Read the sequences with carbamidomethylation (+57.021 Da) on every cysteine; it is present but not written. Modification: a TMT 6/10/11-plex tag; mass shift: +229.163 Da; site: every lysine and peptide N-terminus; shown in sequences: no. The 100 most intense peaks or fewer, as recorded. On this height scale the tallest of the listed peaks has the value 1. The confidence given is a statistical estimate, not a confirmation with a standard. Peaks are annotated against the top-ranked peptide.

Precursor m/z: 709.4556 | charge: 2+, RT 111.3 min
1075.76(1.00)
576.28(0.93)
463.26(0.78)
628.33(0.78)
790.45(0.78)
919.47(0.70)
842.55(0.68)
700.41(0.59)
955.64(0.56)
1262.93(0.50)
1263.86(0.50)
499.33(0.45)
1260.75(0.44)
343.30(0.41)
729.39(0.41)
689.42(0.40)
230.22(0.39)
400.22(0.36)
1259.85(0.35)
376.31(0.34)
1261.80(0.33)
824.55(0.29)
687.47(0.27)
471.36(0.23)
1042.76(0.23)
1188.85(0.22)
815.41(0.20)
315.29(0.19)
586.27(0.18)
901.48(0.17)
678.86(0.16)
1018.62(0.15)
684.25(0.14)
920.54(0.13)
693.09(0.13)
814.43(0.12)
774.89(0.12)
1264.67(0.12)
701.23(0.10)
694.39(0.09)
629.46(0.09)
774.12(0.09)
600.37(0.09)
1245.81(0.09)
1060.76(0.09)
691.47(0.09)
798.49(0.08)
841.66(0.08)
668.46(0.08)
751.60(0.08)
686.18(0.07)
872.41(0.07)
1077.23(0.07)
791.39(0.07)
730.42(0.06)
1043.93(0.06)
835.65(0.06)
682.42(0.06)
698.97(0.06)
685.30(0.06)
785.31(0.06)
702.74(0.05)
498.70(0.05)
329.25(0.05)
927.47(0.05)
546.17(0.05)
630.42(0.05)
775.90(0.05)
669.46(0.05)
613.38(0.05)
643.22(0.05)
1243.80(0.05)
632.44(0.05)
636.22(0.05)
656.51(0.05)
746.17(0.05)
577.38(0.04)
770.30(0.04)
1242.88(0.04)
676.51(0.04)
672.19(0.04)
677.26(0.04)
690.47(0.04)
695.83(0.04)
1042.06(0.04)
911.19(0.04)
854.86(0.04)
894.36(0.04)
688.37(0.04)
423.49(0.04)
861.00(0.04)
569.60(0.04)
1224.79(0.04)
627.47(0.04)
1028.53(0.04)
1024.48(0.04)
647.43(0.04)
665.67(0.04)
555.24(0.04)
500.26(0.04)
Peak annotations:
376.31 y1
463.26 y2
576.28 y3
689.42 y4
790.45 y5
919.47 y6
1018.62 y7
1075.76 y8
343.30 b1
400.22 b2
499.33 b3
628.33 b4
729.39 b5
842.55 b6
955.64 b7
1042.76 b8
901.48 y6-H2O
824.55 b6-H2O
1024.48 b8-H2O
315.29 a1
471.36 a3
600.37 a4
700.41 prec-H2O²⁺
500.26 b3 M+1
577.38 y3 M+1
629.46 b4 M+1
690.47 y4 M+1
730.42 b5 M+1
791.39 y5 M+1
920.54 y6 M+1
1043.93 b8 M+1
Assignment: LGVETIISK - 99%
Chemical formula: C59[13C]8H118N12[15N]2O18
Calculated mass: 1416.8958 Da
Matched intensity: 61%
Protein: Antibiotic biosynthesis monooxygenase (PAPYR_4720, A0ABQ8UKS2)
Residues: 24-32
Protein's organism: Paratrimastix pyriformis

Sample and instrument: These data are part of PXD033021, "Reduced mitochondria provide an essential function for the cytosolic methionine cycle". Species sampled: Paratrimastix pyriformis. Sample conditions: material: cells; tmt channels: differential centrifugation subcellular fractions (LOPIT). Proteolysis: trypsin. Acquired on Orbitrap Fusion with CID. Low-resolution MS/MS; allow 0.5 m/z on fragment masses.